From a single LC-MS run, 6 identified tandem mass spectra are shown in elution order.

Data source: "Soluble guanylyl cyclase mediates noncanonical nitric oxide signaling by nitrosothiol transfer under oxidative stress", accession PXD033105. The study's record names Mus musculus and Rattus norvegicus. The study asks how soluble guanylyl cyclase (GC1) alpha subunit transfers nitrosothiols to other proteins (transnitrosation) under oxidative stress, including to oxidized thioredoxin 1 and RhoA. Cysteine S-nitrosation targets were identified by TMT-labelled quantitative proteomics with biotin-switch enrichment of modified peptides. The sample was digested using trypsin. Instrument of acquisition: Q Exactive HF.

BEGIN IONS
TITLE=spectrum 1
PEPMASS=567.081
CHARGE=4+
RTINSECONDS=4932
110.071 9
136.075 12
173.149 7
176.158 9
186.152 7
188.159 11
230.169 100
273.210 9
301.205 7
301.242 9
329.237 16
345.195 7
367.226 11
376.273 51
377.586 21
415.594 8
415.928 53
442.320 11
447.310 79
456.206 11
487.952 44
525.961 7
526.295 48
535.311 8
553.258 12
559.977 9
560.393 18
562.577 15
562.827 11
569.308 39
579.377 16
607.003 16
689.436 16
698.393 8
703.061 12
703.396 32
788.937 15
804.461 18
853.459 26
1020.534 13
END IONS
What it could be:
1. [+229.1629]-AK[+229.1629]K[+229.1629]DDTDDEIAK[+229.1629] (confidence 99%)
Calculated monoisotopic mass: 2264.3035 Da | Bond coverage: 8 of 11 | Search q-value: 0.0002
Fragment assignments:
intact tag	230.169
a1	273.210
b1	301.205
y1	376.273
b4³⁺	377.586
b5³⁺	415.928
y2	447.310
b7³⁺	487.952
b8³⁺	526.295
y3	560.393
parent-H2O⁴⁺	562.577
parent-NH3⁴⁺	562.827
b9³⁺	569.308
b10³⁺	607.003
y4	689.436
b8²⁺	788.937
y5	804.461
b9²⁺	853.459
y7	1020.534

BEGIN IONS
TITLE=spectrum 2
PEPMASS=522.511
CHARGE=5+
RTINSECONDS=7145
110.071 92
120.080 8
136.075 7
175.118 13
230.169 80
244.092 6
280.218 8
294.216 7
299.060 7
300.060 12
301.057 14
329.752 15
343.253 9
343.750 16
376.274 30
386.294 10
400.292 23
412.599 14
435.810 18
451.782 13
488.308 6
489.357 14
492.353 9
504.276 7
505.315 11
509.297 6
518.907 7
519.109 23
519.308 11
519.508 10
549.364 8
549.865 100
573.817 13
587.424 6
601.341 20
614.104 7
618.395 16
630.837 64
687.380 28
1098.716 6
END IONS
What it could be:
1. [+229.1629]-K[+229.1629]VLAIDHLNEDQLREK[+229.1629] (confidence 99%)
Calculated monoisotopic mass: 2607.5317 Da | Bond coverage: 13 of 15 | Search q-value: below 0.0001
Fragment assignments:
imm H	110.071
intact tag	230.169
int(NE)	244.092
b1²⁺	294.216
b2²⁺	343.750
y1	376.274
b3²⁺	400.292
b7³⁺	412.599
b4²⁺	435.810
y5²⁺	451.782
b9³⁺	488.308
b5²⁺	492.353
y10³⁺	504.276
y2	505.315
y6²⁺	509.297
parent-H2O⁵⁺	518.907
parent-NH3⁵⁺	519.109
parent-NH3⁵⁺ isotope	519.308
parent-NH3⁵⁺ 2nd isotope	519.508
b6²⁺	549.865
y7²⁺	573.817
b1	587.424
b7²⁺	618.395
y8²⁺	630.837
y9²⁺	687.380
b6	1098.716

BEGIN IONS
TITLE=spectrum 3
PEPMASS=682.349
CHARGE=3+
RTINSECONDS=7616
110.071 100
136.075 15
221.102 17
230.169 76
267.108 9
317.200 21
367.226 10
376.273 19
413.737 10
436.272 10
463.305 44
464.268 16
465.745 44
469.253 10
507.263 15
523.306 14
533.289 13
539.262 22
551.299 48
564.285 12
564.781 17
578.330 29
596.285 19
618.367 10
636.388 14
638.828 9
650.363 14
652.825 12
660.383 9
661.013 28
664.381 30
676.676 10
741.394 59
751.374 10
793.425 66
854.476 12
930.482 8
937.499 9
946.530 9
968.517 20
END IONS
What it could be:
1. [+229.1629]-SFSLEHM[+15.9949]NIYDSK[+229.1629] (confidence 99%)
Calculated monoisotopic mass: 2044.0341 Da | Bond coverage: 12 of 12 | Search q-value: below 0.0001
Fragment assignments:
imm H	110.071
imm Y	136.075
intact tag	230.169
int(EH)	267.108
b1	317.200
y1	376.273
a2	436.272
y2	463.305
b2	464.268
b6²⁺	465.745
a3	523.306
b3-H2O	533.289
b7²⁺	539.262
b3	551.299
y3	578.330
b8²⁺	596.285
a4	636.388
b9²⁺	652.825
parent-CH4SO³⁺	661.013
b4	664.381
parent-NH3³⁺	676.676
y4	741.394
b5	793.425
y5	854.476
b6	930.482
y6	968.517

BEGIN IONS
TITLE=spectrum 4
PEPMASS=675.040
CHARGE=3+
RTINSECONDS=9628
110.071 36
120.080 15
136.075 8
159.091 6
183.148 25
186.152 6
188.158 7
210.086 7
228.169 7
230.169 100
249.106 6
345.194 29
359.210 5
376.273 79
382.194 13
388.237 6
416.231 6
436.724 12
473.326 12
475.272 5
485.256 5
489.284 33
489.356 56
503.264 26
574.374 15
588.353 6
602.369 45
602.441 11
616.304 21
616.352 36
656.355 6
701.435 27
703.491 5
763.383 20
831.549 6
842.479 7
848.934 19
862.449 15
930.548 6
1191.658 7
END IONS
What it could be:
1. [+229.1629]-DASLM[+15.9949]VTNDGATILK[+229.1629] (confidence 99%)
Calculated monoisotopic mass: 2022.1073 Da | Bond coverage: 11 of 14 | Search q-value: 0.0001
Fragment assignments:
intact tag	230.169
b1	345.194
y1	376.273
a2	388.237
b2	416.231
a3	475.272
b3-H2O	485.256
y2	489.356
b3	503.264
a4	588.353
y3	602.441
b4	616.352
y4	703.491
b5	763.383
y6	831.549
b6	862.449

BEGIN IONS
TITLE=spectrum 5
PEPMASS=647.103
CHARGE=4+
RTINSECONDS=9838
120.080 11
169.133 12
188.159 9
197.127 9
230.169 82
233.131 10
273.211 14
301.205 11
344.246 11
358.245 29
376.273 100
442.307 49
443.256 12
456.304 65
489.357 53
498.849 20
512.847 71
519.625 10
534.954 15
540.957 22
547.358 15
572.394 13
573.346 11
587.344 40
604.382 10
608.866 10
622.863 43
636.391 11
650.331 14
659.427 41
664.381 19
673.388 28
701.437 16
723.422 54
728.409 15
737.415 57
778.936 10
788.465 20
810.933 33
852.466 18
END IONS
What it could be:
1. [+229.1629]-AGK[+229.1629]PVIC[+45.9877]ATQM[+15.9949]LESM[+15.9949]IK[+229.1629] (confidence 99%)
Calculated monoisotopic mass: 2584.4069 Da | Bond coverage: 14 of 16 | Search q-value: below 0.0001
Fragment assignments:
int(PV-CO)	169.133
int(PV)	197.127
intact tag	230.169
a1	273.211
b1	301.205
b3²⁺	358.245
y1	376.273
b5²⁺	456.304
y2	489.357
b6²⁺	512.847
y3-CH4SO	572.394
b7²⁺	587.344
b8²⁺	622.863
y3	636.391
y4-CH4SO	659.427
b9-H2O²⁺	664.381
b9²⁺	673.388
y4	723.422
b10-H2O²⁺	728.409
b10²⁺	737.415
y5-CH4SO	788.465
b11²⁺	810.933
y5	852.466

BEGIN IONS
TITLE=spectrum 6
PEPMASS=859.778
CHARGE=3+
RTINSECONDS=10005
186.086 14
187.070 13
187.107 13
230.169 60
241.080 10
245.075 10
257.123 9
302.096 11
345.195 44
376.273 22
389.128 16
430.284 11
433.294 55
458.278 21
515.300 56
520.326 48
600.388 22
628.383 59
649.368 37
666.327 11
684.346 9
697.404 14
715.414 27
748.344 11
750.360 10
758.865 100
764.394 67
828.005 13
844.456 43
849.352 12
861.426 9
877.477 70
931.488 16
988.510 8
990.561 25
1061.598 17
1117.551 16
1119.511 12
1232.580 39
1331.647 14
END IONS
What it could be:
1. [+229.1629]-DLGLSESGEDVNAAILDESGK[+229.1629] (confidence 99%)
Calculated monoisotopic mass: 2576.3223 Da | Bond coverage: 19 of 20 | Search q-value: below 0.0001
Fragment assignments:
int(NA)	186.086
int(GE)	187.070
intact tag	230.169
int(ED)	245.075
int(NAA)	257.123
int(GED)	302.096
b1	345.195
y1	376.273
int(SGED)	389.128
a2	430.284
y2	433.294
b2	458.278
b3	515.300
y3	520.326
a4	600.388
b4	628.383
y4	649.368
b5-H2O	697.404
b5	715.414
y5	764.394
b6	844.456
y6	877.477
b7	931.488
b8	988.510
y7	990.561
y8	1061.598
b9	1117.551
b10	1232.580
b11	1331.647